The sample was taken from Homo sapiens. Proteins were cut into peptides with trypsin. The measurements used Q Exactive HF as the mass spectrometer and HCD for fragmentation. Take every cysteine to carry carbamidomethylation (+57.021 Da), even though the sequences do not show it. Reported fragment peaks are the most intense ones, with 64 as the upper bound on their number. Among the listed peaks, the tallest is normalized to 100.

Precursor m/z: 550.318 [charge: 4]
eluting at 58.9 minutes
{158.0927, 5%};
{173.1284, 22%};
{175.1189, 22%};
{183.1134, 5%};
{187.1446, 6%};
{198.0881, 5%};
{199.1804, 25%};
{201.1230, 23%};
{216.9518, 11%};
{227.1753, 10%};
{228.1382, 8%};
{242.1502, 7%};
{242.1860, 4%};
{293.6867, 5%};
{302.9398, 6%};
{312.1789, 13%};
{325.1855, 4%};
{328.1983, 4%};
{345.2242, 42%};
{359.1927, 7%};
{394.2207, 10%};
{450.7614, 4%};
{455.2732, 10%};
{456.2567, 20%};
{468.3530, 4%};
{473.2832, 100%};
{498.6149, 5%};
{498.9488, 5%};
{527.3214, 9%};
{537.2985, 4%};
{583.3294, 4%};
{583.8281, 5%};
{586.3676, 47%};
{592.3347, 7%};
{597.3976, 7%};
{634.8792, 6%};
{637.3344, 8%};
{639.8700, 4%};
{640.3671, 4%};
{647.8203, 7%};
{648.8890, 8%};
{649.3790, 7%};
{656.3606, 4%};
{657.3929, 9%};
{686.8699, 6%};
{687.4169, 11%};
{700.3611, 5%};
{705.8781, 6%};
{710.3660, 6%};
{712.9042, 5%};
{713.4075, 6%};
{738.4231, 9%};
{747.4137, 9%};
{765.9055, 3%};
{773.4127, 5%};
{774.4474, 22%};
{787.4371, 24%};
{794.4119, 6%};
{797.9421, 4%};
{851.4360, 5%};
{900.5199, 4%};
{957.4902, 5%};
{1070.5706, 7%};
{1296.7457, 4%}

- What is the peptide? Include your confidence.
  * ILKLEKENQSLQSTIQGLR (prob. 99%)

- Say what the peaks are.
  y4 473.2832, y5 586.3676, y3 345.2242, a2 199.1804, int. SL 201.1230, y7 774.4474, int. SL-CO 173.1284, y1 175.1189, y4-NH3 456.2567, y6 687.4169, b2 227.1753, y4-H2O 455.2732, b13-H2O^2+ 747.4137, b10^2+ 592.3347, b5 597.3976, int. LQ 242.1502, b12^2+ 13C 713.4075, b10-NH3^2+ 583.8281, b12^2+ 712.9042, y1-NH3 158.0927, y5^2+ 293.6867, int. SL-H2O 183.1134, b10-H2O^2+ 583.3294, b11-NH3^2+ 640.3671, int. LK 242.1860, b14-H2O^2+ 797.9421, b4 468.3530, y3-NH3 328.1983, b11 1296.7457, b11-H2O^2+ 639.8700

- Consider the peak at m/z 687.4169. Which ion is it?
  The peak at m/z 687.4169 comes from y6, that is, the last 6 residues (TIQGLR), charge 1+.

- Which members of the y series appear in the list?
  y1, y3, y4, y5, y6 and y7.

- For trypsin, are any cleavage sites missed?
  2, on the C-terminal side of K3 and K6.

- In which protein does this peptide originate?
  Protein Daple (CCDC88C, Q9P219), residues 465 to 483.